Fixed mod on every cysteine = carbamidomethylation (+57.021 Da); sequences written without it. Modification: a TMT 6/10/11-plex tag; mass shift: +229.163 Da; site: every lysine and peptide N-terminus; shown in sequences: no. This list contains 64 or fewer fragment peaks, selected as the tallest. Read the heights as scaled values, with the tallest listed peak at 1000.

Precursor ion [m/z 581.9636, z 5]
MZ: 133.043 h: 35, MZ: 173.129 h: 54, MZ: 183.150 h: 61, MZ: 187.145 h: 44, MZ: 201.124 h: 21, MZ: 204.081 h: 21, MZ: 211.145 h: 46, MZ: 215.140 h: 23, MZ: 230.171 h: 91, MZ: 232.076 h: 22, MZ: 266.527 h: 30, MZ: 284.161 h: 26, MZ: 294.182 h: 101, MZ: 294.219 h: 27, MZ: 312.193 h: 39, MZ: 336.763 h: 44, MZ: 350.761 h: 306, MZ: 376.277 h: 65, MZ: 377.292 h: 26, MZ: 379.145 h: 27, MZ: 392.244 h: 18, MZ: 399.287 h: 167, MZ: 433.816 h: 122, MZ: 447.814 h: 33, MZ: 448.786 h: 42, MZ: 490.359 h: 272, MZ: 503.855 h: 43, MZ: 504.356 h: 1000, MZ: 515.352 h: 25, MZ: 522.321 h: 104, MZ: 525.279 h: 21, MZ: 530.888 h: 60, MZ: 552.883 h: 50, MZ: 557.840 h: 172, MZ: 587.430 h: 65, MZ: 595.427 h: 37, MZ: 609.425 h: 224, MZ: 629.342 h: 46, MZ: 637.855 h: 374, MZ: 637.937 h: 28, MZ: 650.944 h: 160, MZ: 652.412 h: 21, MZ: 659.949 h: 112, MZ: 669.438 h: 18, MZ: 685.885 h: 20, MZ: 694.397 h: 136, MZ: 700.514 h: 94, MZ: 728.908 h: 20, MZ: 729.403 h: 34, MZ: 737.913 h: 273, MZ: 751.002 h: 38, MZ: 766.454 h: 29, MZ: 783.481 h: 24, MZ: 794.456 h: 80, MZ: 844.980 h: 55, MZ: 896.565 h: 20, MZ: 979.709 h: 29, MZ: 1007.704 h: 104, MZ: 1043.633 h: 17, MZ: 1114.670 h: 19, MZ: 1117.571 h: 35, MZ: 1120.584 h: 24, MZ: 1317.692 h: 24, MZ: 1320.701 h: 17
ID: KLPPLPLTLSLCAFLNHRK
ID confidence: 0.99
Mods: only the fixed ones | Elemental formula: C127[13C]12H232N31[15N]3O30S | Theoretical neutral mass: 2904.7708 Da | Matched intensity: 85% | Cleavages seen: 17 of 18 | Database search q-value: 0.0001 | Protein match: Mitochondrial import receptor subunit TOM40 homolog (Tomm40, Q9QYA2) | Location: 331-349 | Protein's organism: Mus musculus
Fragment matches:
y1: 376.277
y3: 669.438
y4: 783.481
y4^2+: 392.244
y5: 896.565
y5^2+: 448.786
y6: 1043.633
y6^2+: 522.321
y7: 1114.670
y7^2+: 557.840
y8^2+: 637.855
y9^2+: 694.397
y10^2+: 737.913
y11^2+: 794.456
y12^2+: 844.980
b1: 587.430
b1^2+: 294.219
b2: 700.514
b2^2+: 350.761
b3^2+: 399.287
b4^2+: 447.814
b5: 1007.704
b5^2+: 504.356
b6^2+: 552.883
b7^2+: 609.425
b8^2+: 659.949
y2-NH3: 515.352
y3-NH3: 652.412
y4-NH3: 766.454
y8-NH3^2+: 629.342
y9-NH3^2+: 685.885
y10-H2O^2+: 728.908
y10-NH3^2+: 729.403
b8-H2O^2+: 650.944
b10-H2O^2+: 751.002
a5: 979.709
int LS-CO: 173.129
int LP-CO: 183.150
int LT-CO: 187.145
int LS: 201.124
int CA-CO: 204.081
int LP: 211.145
int LT: 215.140
int CA: 232.076
int PLT-H2O: 294.182
int PLT: 312.193
int CAF: 379.145
imm C(cam): 133.043
cleaved tag: 230.171

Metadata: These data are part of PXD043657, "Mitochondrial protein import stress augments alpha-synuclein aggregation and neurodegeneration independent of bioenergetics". The sample was obtained from Mus musculus. The sample: material: spinal cord, Triton X-100 insoluble fraction; extract: 0.5% Triton X-100 insoluble fraction. The protein sample was treated with trypsin for digestion. Spectra were acquired on Orbitrap Fusion Lumos.